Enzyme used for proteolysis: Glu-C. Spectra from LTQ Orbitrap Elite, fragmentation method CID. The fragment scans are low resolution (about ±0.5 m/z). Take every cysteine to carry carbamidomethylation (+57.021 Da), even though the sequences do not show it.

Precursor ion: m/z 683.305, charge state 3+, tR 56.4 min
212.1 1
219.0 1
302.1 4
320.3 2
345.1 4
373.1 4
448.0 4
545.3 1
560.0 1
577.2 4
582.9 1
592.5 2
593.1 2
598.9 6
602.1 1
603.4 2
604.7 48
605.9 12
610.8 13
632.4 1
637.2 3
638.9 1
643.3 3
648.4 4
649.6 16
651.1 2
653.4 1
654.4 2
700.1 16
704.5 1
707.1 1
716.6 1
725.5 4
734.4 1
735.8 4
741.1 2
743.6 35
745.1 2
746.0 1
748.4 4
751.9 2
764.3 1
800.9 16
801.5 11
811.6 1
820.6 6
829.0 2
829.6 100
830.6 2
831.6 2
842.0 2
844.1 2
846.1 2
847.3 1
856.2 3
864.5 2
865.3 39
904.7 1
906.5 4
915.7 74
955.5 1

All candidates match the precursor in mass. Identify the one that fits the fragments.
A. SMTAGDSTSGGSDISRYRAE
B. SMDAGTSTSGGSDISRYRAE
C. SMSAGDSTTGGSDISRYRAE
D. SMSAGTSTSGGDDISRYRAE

The answer is A.

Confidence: firm, 99%
Peak identities: 649.6 y12^2; 700.1 y13^2 +T; 743.6 y14^2 +S; 800.9 y15^2 +D; 829.6 y16^2 +G; 865.3 y17^2 +A; 302.1 b3-H2O; 373.1 b4-H2O; 604.7 y18-H2O^3 or b18-H2O^3; 610.8 y18^3 or b18^3; 915.7 y18^2 or b18^2